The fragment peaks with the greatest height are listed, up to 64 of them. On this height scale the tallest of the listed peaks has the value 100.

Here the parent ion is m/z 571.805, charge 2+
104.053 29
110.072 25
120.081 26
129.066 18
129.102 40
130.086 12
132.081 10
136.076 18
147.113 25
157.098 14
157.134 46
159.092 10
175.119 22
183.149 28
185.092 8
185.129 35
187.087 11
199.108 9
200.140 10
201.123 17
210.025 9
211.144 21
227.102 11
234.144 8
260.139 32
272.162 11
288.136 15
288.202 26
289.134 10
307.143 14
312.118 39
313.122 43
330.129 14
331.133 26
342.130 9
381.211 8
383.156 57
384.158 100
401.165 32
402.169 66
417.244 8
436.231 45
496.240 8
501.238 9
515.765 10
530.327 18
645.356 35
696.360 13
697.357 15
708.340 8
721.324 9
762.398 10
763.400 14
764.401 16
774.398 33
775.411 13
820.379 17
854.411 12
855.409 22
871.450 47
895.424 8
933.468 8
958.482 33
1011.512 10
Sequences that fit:
#1 ALSPEDIELR, probability 99%
PTMs: none | Elemental formula: C49H83N13O18 | Calculated mass: 1141.5979 Da | Intensity explained: 28% | Bonds covered: 8 of 9 | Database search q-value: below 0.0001 | Protein: ADP-dependent glucokinase (DPMN_107183, A0A9D4QKS8) | Precursor neutral mass: 1141.595 Da
Explained peaks:
157.134,a2
175.119,y1
185.129,b2
272.162,b3
288.202,y2
342.130,int. PED
417.244,y3
436.231,y7 2+
530.327,y4
645.356,y5
774.398,y6
855.409,b8
871.450,y7
958.482,y8

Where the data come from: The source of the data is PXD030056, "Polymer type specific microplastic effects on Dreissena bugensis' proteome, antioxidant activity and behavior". Sample from Dreissena rostriformis bugensis. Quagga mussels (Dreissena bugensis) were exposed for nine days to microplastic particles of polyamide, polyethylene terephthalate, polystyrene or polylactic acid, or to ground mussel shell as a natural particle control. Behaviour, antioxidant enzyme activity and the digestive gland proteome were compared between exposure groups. Sample conditions: material: digestive gland. The peptides come from proteins digested with trypsin. MS used: Q Exactive HF-X.